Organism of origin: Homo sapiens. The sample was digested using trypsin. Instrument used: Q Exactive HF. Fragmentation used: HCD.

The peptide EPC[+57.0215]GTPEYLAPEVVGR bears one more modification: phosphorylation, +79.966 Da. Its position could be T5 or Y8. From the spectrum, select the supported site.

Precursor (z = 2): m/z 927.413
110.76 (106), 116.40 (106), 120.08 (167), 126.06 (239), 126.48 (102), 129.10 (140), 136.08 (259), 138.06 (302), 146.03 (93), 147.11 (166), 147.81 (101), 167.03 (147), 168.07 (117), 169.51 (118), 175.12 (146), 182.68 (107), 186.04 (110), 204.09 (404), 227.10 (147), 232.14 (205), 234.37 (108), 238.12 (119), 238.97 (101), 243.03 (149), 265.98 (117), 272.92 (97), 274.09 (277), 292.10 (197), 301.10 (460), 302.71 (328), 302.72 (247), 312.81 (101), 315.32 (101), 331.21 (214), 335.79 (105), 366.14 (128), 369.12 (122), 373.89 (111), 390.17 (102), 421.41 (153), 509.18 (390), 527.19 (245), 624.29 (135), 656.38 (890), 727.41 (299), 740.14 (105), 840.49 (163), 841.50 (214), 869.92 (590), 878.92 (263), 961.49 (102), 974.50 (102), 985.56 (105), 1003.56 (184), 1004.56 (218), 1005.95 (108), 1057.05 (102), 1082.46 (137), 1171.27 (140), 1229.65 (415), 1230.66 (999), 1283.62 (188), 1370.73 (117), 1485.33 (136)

The observation of y9 at 1003.56 and y11 at 1229.65 is consistent with T5 and inconsistent with Y8. The modification is assigned to T5: EPC[+57.0215]GT[+79.9663]PEYLAPEVVGR.

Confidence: 99%
Peaks accounted for:
imm. Y 136.08
y1 175.12
b2 227.10
y2 232.14
y3 331.21
b3-18 369.12
int(PEY) 390.17
b5-98 527.19
y6 656.38
y7 727.41
y8 840.49
y9-18 985.56
y9 1003.56
y9 iso1 1004.56
y11 1229.65